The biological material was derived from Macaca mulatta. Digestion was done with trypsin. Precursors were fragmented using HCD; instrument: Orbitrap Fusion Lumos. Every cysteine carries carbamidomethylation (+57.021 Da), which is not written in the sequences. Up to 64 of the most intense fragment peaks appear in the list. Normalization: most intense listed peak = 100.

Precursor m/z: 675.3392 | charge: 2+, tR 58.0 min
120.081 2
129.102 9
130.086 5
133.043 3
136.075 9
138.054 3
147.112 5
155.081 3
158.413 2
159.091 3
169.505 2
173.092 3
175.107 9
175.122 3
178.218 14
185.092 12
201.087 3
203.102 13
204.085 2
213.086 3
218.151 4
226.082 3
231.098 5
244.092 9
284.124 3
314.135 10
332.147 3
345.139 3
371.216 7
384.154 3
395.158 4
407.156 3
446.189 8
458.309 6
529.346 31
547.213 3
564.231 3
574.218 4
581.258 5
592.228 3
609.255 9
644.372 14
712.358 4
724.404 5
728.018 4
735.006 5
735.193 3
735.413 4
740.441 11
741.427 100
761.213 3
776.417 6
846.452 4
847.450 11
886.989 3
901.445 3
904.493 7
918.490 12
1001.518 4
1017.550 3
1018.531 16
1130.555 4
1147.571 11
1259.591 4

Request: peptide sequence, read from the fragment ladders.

Since the precursor at m/z 675.3392 has charge 2+, its neutral mass is 1348.664 Da.

y-ion series, C-terminus onward, starting at 19.018 (water plus a proton):
y1 175.122: +156.104 = R
y(n) 458.309: +283.187 = a gap of unknown composition
y(n) 529.346: +71.037 = A
y(n) 644.372: +115.026 = maybe D
y(n) 741.427: +97.055 = P
y(n) 904.493: +163.066 = Y
y(n) 1018.531: +114.038 = N
y(n) 1147.571: +129.040 = E
From the last y ion to the intact peptide (MH+): 202.10 = maybe T + T

Reading from the N-terminal end, the b series starts at a proton (1.007):
b2 203.102: +202.095 = a gap that could be A + M, or T + T
b3 332.147: +129.045 = E
b4 446.189: +114.042 = N
b5 609.255: +163.066 = Y

Sequence with mass gaps: {202.095}ENYP{115.026}A{283.187}R.

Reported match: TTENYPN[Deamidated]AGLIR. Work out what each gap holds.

TT weighs 202.095, for the gap of 202.095.
N[Deamidated] weighs 115.027, for the gap of 115.026.
GLI weighs 283.190, for the gap of 283.187.
Its calculated mass is 1348.662 Da, and the precursor gives 1348.664.

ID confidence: high, 99%
Labelled peaks: 175.122 is y1+, 458.309 is y4+, 529.346 is y5+, 644.372 is y6+, 741.427 is y7+, 371.216 is y7++, 904.493 is y8+, 1018.531 is y9+, 1147.571 is y10+, 203.102 is b2+, 332.147 is b3+, 446.189 is b4+, 609.255 is b5+, 724.404 is y7-NH3+, 1001.518 is y9-NH3+, 1130.555 is y10-NH3+, 185.092 is b2-H2O+, 314.135 is b3-H2O+, 592.228 is b5-NH3+, 175.107 is a2+, 581.258 is a5+, 213.086 is PN[Deamidated] internal, 226.082 is EN-H2O internal, 231.098 is TE internal, 244.092 is EN internal, 284.124 is PN[Deamidated]A internal, 345.139 is TEN internal, 407.156 is ENY internal, 136.075 is immonium Y